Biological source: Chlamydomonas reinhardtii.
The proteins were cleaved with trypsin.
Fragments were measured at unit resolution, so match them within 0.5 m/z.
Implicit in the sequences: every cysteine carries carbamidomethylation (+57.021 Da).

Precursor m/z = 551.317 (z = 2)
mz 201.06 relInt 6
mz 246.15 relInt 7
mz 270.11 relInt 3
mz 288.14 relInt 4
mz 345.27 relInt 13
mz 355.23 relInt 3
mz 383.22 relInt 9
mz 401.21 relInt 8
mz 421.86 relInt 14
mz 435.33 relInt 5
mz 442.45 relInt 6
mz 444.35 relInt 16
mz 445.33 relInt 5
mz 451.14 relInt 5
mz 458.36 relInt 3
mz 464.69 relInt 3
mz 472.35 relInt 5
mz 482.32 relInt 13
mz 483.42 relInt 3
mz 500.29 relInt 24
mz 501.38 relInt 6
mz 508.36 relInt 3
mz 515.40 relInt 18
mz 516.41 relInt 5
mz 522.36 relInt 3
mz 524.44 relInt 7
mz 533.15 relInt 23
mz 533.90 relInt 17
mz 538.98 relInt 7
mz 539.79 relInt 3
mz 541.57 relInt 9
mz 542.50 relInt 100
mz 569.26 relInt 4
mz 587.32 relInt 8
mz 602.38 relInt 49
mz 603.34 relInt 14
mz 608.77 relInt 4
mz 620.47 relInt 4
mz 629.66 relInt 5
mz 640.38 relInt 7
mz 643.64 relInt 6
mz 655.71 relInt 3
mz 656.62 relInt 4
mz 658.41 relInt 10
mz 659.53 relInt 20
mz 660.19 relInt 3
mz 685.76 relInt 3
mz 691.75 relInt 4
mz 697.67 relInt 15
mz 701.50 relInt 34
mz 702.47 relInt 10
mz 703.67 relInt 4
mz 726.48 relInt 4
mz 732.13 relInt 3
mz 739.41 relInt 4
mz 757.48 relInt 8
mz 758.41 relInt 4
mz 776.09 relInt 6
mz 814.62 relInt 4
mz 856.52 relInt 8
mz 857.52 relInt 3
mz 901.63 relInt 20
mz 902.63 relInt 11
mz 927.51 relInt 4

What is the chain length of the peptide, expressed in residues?
Residues: 11.

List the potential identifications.
AESLVSAVVAR (99%)

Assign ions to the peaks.
201.06 b2
246.15 y2
270.11 b3-H2O
288.14 b3
345.27 y3
383.22 b4-H2O
401.21 b4
444.35 y4
445.33 y4 iso1
472.35 a5
482.32 b5-H2O
483.42 b5-H2O iso1
500.29 b5
501.38 b5 iso1
515.40 y5
516.41 y5 iso1
542.50 precursor-H2O++
569.26 b6-H2O
587.32 b6
602.38 y6
603.34 y6 iso1
640.38 b7-H2O
658.41 b7
701.50 y7
702.47 y7 iso1
739.41 b8-H2O
757.48 b8
758.41 b8 iso1
814.62 y8
856.52 b9
857.52 b9 iso1
901.63 y9
902.63 y9 iso1
927.51 b10

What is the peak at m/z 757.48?
m/z 757.48 is assigned as b8, that is, the first 8 residues (AESLVSAV), charge 1+.

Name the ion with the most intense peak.
The signal at m/z 542.50 corresponds to precursor-H2O++, namely the whole peptide after loss of water.

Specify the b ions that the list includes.
b2, b3, b4, b5, b6, b7, b8, b9 and b10.